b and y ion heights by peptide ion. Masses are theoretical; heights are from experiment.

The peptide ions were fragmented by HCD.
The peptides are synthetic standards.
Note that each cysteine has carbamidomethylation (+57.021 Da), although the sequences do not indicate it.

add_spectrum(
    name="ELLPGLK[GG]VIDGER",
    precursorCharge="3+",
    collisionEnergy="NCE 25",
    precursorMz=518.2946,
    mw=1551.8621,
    mz_values=[243.134, 295.151, 356.218, 361.183, 465.754, 476.210, 522.296, 550.807, 589.294, 599.333, 623.376, 655.875, 688.362],
    intensity_values=[110, 30, 30, 60, 40, 160, 10, 40, 140, 999, 10, 150, 60],
    label=["b(2)+", "y(5)++", "b(3)+", "y(3)+", "y(7)++", "y(4)+", "y(8)++", "y(9)++", "y(5)+", "y(10)++", "b(6)+", "y(11)++", "y(6)+"]
)

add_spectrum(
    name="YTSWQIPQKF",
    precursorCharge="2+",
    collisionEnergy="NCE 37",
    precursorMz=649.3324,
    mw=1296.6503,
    mz_values=[166.086, 265.118, 294.181, 352.150, 422.240, 519.293, 538.230, 632.377, 666.288, 760.435, 946.515, 1033.547, 1134.594],
    intensity_values=[80, 120, 679, 20, 70, 999, 20, 140, 20, 20, 20, 50, 20],
    label=["y(1)+", "b(2)+", "y(2)+", "b(3)+", "y(3)+", "y(4)+", "b(4)+", "y(5)+", "b(5)+", "y(6)+", "y(7)+", "y(8)+", "y(9)+"]
)

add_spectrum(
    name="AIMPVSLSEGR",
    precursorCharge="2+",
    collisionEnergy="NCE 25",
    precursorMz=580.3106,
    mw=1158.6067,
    mz_values=[185.128, 232.140, 316.169, 361.183, 413.222, 422.730, 448.215, 488.250, 561.299, 648.331, 747.400, 844.452, 975.493],
    intensity_values=[370, 20, 100, 10, 10, 939, 50, 809, 40, 190, 70, 999, 190],
    label=["b(2)+", "y(2)+", "b(3)+", "y(3)+", "b(4)+", "y(8)++", "y(4)+", "y(9)++", "y(5)+", "y(6)+", "y(7)+", "y(8)+", "y(9)+"]
)

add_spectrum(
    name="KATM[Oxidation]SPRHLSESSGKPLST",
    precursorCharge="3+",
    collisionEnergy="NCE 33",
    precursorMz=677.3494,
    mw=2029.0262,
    mz_values=[120.066, 200.139, 207.098, 417.234, 463.237, 519.779, 563.295, 627.817, 671.333, 714.849, 743.359, 748.397, 776.415, 791.913, 807.407, 865.431, 912.475, 915.954, 951.473, 992.490],
    intensity_values=[150, 250, 200, 999, 100, 150, 100, 250, 549, 150, 549, 150, 250, 250, 948, 150, 150, 350, 300, 200],
    label=["y(1)+", "b(2)+", "y(2)+", "y(4)+", "b(8)++", "b(9)++", "b(10)++", "b(11)++", "b(12)++", "b(13)++", "b(14)++", "y(14)++", "y(8)+", "y(15)++", "b(15)++", "y(16)++", "b(17)++", "y(17)++", "y(18)++", "y(10)+"]
)

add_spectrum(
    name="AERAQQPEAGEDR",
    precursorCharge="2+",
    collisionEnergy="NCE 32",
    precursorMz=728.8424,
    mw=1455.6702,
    mz_values=[175.119, 290.146, 357.188, 547.247, 628.803, 684.342, 773.342, 910.438, 1100.497, 1167.539, 1282.566],
    intensity_values=[999, 599, 200, 400, 599, 400, 599, 400, 400, 599, 599],
    label=["y(1)+", "y(2)+", "b(3)+", "y(5)+", "y(11)++", "b(6)+", "y(7)+", "b(8)+", "y(10)+", "b(11)+", "b(12)+"]
)

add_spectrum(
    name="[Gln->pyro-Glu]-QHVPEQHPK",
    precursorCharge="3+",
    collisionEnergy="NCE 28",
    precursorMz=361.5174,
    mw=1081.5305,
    mz_values=[147.113, 191.116, 244.166, 249.098, 348.167, 368.193, 381.224, 417.727, 420.193, 445.219, 509.283, 574.262, 638.326, 702.321, 735.378],
    intensity_values=[70, 20, 380, 999, 370, 340, 60, 20, 10, 50, 60, 40, 90, 20, 40],
    label=["y(1)+", "y(3)++", "y(2)+", "b(2)+", "b(3)+", "y(6)++", "y(3)+", "y(7)++", "b(7)++", "b(4)+", "y(4)+", "b(5)+", "y(5)+", "b(6)+", "y(6)+"]
)